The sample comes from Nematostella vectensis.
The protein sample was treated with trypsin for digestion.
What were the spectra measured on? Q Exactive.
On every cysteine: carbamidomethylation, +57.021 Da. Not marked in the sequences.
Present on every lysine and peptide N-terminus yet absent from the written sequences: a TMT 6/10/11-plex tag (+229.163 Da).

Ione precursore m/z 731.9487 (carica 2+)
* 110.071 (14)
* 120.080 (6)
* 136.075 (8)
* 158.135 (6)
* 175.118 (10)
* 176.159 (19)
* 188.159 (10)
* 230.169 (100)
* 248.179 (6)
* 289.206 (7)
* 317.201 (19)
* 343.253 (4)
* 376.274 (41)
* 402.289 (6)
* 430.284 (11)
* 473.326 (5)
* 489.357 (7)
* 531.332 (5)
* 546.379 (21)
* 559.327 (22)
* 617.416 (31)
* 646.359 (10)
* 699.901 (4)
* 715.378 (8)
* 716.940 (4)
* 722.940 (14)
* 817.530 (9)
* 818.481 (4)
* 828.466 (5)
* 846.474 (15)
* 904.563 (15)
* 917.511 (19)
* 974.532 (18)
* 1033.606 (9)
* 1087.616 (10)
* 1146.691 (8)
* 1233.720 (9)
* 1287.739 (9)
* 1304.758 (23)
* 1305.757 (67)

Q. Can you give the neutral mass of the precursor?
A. 1461.883 Da. Working: subtract the proton mass 1.00728 from the m/z, then multiply by 2.

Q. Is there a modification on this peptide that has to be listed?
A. No, none.

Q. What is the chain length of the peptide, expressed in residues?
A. Residues: 10.

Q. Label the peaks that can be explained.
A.
- 376.274: y1
- 489.357: y2
- 546.379: y3
- 617.416: y4
- 817.530: y6
- 904.563: y7
- 1033.606: y8
- 1146.691: y9
- 317.201: b1
- 430.284: b2
- 559.327: b3
- 646.359: b4
- 846.474: b6
- 917.511: b7
- 974.532: b8
- 1087.616: b9
- 715.378: b5-H2O
- 828.466: b6-H2O
- 289.206: a1
- 402.289: a2
- 531.332: a3
- 818.481: a6
- 722.940: precursor-H2O++
- 230.169: cleaved tag

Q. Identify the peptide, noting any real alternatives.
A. SLESSIAGLK
Conf.: 0.99
Next best: none in contention